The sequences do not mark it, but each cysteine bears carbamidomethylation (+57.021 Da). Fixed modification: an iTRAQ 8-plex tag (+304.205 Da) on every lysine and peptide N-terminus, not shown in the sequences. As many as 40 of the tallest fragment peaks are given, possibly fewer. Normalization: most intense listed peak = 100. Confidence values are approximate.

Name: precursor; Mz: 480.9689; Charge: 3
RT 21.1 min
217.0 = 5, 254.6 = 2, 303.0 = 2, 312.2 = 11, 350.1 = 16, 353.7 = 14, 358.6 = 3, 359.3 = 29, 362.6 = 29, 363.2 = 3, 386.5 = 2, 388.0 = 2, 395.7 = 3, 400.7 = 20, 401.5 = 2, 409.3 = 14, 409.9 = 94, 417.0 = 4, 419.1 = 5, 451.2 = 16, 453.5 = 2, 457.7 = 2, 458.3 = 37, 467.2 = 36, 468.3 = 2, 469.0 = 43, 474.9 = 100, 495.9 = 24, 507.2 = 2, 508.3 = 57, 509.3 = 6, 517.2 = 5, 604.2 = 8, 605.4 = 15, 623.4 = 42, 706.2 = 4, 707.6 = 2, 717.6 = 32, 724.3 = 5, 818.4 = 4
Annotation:
y2^2	254.6
y3^2	312.2
b4-H2O^2	350.1
y4-H2O^2	353.7
b4^2	359.3
y4^2	362.6
b5-H2O^2	400.7
b5^2	409.9
y5^2	419.1
y1	451.2
b6-H2O^2	458.3
b6^2	467.2
p-H2O^3	474.9
b7^2	495.9
y2	508.3
y2 M+1	509.3
b2	517.2
b3	604.2
y3-H2O	605.4
y3	623.4
b4	717.6
y4	724.3
b5	818.4
Rank 1: LVSLTDGK, 0.99
Mods: only the fixed ones
Theoretical neutral mass: 1439.8809 Da
Precursor mass error: +2.7 ppm
Bond coverage: 6 of 7
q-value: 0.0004
Order not shown by the fragments: L1-V2

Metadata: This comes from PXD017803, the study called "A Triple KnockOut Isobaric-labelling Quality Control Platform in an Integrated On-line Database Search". Origin (species): Saccharomyces cerevisiae. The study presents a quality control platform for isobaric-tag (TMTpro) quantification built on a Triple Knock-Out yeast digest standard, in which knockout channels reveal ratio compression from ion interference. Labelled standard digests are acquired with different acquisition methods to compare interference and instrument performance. Yeast digests labelled with TMTpro following the SL-TMT protocol; analysed on Orbitrap Fusion/Fusion Lumos by real-time search SPS-MS3 or high-resolution MS2. The peptides come from proteins digested with trypsin. Fragmentation | CID. MS2 resolution: low (0.5 m/z tolerance).